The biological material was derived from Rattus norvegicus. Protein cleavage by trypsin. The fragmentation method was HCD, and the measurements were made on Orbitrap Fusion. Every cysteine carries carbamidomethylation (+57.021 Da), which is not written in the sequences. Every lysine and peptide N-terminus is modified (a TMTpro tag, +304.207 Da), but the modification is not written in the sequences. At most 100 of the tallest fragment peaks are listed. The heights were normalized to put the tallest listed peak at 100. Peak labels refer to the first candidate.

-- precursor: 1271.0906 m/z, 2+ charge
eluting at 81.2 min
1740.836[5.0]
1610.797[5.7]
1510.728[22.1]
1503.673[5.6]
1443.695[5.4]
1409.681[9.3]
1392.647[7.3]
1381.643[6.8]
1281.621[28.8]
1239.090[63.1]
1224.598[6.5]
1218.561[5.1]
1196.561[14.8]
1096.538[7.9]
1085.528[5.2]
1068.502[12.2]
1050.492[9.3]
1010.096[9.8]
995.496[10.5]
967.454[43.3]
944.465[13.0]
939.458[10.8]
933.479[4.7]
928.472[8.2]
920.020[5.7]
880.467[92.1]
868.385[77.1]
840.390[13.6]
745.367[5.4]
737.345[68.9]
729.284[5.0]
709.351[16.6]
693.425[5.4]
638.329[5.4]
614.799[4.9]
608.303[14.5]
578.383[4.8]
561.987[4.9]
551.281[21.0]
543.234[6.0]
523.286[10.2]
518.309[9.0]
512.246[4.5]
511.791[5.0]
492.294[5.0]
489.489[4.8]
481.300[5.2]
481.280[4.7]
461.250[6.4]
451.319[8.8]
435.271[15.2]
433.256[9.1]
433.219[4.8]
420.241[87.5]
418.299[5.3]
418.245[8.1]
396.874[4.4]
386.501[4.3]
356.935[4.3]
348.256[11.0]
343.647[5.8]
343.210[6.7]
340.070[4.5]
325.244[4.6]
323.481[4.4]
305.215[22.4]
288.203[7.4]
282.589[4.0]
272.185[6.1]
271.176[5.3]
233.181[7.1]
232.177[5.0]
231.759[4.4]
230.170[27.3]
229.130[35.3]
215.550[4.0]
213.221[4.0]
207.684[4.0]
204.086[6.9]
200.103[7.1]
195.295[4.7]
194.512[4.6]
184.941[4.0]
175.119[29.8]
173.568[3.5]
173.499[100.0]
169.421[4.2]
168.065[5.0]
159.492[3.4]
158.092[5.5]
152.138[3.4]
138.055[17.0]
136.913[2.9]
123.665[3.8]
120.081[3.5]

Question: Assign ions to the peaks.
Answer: y1 (175.119) | y2 (288.203) | y3 (435.271) | y5 (745.367) | y7 (944.465) | b1 (420.241) | b2 (551.281) | b3 (608.303) | b4 (737.345) | b5 (868.385) | b6 (967.454) | b7 (1068.502) | b8 (1196.561) | b10 (1381.643) | y1-NH3 (158.092) | y2-NH3 (271.176) | y3-NH3 (418.245) | y4-CH4SO (518.309) | y7-CH4SO (880.467) | y8-CH4SO (995.496) | y9-CH4SO (1096.538) | y10-CH4SO (1224.598) | y11-CH4SO (1281.621) | y12-CH4SO (1409.681) | y13-CH4SO (1510.728) | y15-CH4SO (1740.836) | b7-H2O (1050.492) | a2 (523.286) | a4 (709.351) | a5 (840.390) | a6 (939.458) | p-CH4SO^2 (1239.090) | immonium F (120.081) | intact tag (305.215)

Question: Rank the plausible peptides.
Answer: DMGEMVTQGQTDAQYM[Oxidation]FLR (confidence 0.99)

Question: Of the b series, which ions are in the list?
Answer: b1, b2, b3, b4, b5, b6, b7, b8 and b10.